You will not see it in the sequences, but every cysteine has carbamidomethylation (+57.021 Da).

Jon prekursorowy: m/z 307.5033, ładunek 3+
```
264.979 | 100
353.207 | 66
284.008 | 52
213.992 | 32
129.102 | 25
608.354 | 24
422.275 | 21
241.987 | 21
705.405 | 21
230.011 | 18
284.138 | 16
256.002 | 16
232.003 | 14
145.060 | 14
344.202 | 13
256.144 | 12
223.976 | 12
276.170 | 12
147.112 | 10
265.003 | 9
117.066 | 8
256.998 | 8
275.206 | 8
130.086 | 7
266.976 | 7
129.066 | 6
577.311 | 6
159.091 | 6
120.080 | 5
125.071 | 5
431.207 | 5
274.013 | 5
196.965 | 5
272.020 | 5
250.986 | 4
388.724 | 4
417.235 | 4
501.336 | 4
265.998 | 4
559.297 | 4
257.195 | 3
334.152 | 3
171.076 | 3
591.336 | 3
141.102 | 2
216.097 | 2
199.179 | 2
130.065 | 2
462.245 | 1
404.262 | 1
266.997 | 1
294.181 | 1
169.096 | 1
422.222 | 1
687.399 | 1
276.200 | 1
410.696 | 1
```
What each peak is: 147.112 -> y1 +K; 275.206 -> y2 +K; 422.275 -> y3 +F; 608.354 -> y4 +W; 705.405 -> y5 +P; 353.207 -> y5²⁺; 388.724 -> y6²⁺ +A; 417.235 -> y7²⁺ +G; 145.060 -> b2 +SG; 216.097 -> b3 +A; 129.102 -> y1-H2O; 130.086 -> y1-NH3; 257.195 -> y2-H2O; 404.262 -> y3-H2O; 117.066 -> a2; 431.207 -> internal PWF; 462.245 -> internal WFK; 559.297 -> internal PWFK; 120.080 -> imm(F); 159.091 -> imm(W)
Call: SGAPWFKK
Confidence: confident, 99%
Other contenders: nothing close
Chemical formula: C45H65N11O10; Monoisotopic mass: 919.4916 Da; Error: -3.8 ppm; Share of listed intensity explained: 37%; Cleavages seen: 7 of 7; Measured neutral mass: 919.488 Da; Stretches of unproven order: none

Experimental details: The sample was sourced from Homo sapiens. The protease here was trypsin. Fragmentation was done with HCD.